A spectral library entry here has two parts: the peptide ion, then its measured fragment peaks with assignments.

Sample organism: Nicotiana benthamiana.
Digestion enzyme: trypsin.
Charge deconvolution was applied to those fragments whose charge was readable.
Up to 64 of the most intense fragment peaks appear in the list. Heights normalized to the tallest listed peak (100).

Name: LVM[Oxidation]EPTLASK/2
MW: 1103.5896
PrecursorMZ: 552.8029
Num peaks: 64
101.071 2
102.055 2 imm E
110.071 3
114.091 5
120.081 3
129.102 11 y1-H2O+
130.086 2 y1-NH3+
136.075 7
147.113 5 y1+
157.097 2
166.086 3
171.149 6
175.119 9
185.165 32 a2+
197.128 2
199.144 3
201.123 3
213.160 11 b2+
215.139 2
227.175 6
230.113 7
234.145 4 y2+
244.166 2
247.110 3
249.090 3
250.119 9
255.170 2
277.085 5
278.113 2
287.152 2
305.182 4 y3+
360.195 5 b3+
418.266 2 y4+
520.804 4 precursor-CH4SO++
573.346 5
595.320 2
596.324 3
616.366 29 y6+
659.302 2
677.316 5
679.326 2
713.431 13
725.365 4
727.399 6 y7-H2O+
742.374 2
745.409 13 y7+
747.339 2
750.362 2
800.417 2 b7+
825.412 2
826.412 12
828.446 19 y8-CH4SO+
851.409 10
892.444 40 y8+
906.423 3
914.469 5
927.518 2 y9-CH4SO+
991.513 9 y9+
992.490 2
999.465 3
1016.599 23
1068.593 8
1086.608 20
1103.620 100
Reliability: very high

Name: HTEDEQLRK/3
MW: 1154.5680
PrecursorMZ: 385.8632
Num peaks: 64
101.071 2 imm Q
102.055 7 imm E
110.071 20 imm H
112.087 1 imm R-NH3
115.086 2
129.066 1
129.102 6 y1-H2O+
130.086 4 y1-NH3+
131.118 3
147.113 5 y1+
169.097 1
171.149 5
175.119 18
189.087 1
191.049 3
192.015 2
196.031 2
199.144 2
210.988 2
213.124 1
221.085 1
230.489 3
239.113 3 b2+
240.998 3
244.165 2
246.127 1
254.161 2
255.145 3
263.677 2
264.169 2 y4-NH3++
271.009 4
272.172 100
303.214 2 y2+
307.994 2
314.010 2
328.218 1
328.699 2
339.066 2
349.215 3
369.189 2
374.186 3
410.251 2
416.298 7 y3+
427.278 11
450.233 1 y7-H2O++
465.172 3 b4-H2O+
482.234 5
483.183 6 b4+
496.297 2
497.247 2
497.318 9
499.262 90
514.750 1
519.993 10
527.329 2 y4-NH3+
544.356 2 y4+
572.303 11
582.391 1
594.215 2 b5-H2O+
612.226 2 b5+
623.346 2
638.360 3
788.424 2 y6+
1018.517 6 y8+
Reliability: very high

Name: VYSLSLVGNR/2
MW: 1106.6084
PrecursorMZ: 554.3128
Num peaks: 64
101.071 5
102.055 3
116.070 6
120.081 19
129.102 12
130.086 3
131.081 10
136.076 43 imm Y
147.113 7
148.060 3
159.076 9
171.076 3
173.128 4 internal SL-CO
175.119 6 y1+
199.181 2
201.123 5 internal SL
216.098 3
226.118 6
235.144 51 a2+
240.098 4
248.160 5
251.102 5 internal YS
258.109 2
263.139 20 b2+
270.143 3
322.187 3
332.160 11 b3-H2O+
335.192 4
346.182 15 y3+
350.170 12 b3+
414.240 3 y8-H2O++
422.224 15
445.251 16 y4+
474.266 4
535.308 13
545.295 3
558.335 14 y5+
589.294 8
593.304 4
621.335 15
627.355 3 y6-H2O+
630.288 3
639.339 6
645.367 47 y6+
648.391 8
694.878 2
703.388 6
734.418 3
740.371 4
753.390 4
758.451 21 y7+
760.411 3
777.434 12
791.442 14
827.474 3 y8-H2O+
845.483 100 y8+
847.377 3
850.445 10
888.464 4
892.486 3
905.496 4
931.503 5
949.509 12
1008.547 13 y9+
Reliability: very high

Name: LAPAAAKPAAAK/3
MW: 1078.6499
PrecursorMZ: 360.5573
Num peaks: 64
102.055 12
110.071 15
112.076 35
120.081 42
129.102 100 y1-H2O+
130.065 9
130.086 30 y1-NH3+
131.081 20
136.076 14
139.087 7
141.102 28
147.113 97 y1+
157.097 16
157.133 73 a2+
159.076 12
159.113 7
169.097 31
175.087 11
175.119 51
178.053 10
185.128 40 b2+
186.124 14
187.108 9
199.180 11
200.139 12 y2-H2O+
201.123 71 y2-NH3+
204.134 14
214.118 7 internal AAA
217.097 14
219.150 7
229.142 17 y5++
234.123 86
240.134 15 internal APA
246.182 11
257.128 12
262.118 19
272.106 7
276.102 10
291.166 34
299.139 17
302.150 18
311.172 18 internal APAA
342.015 38
344.669 68
362.203 98
364.227 18 y8++
439.265 9 internal PAAAK
444.282 13
457.277 39 y5+
461.272 87
491.282 49
493.234 9
542.329 15
561.351 12
606.328 77
618.324 19
620.365 7
656.409 9 y7+
683.382 12
727.446 29 y8+
780.435 28
798.482 65 y9+
895.534 81 y10+
966.573 17 y11+
Reliability: very high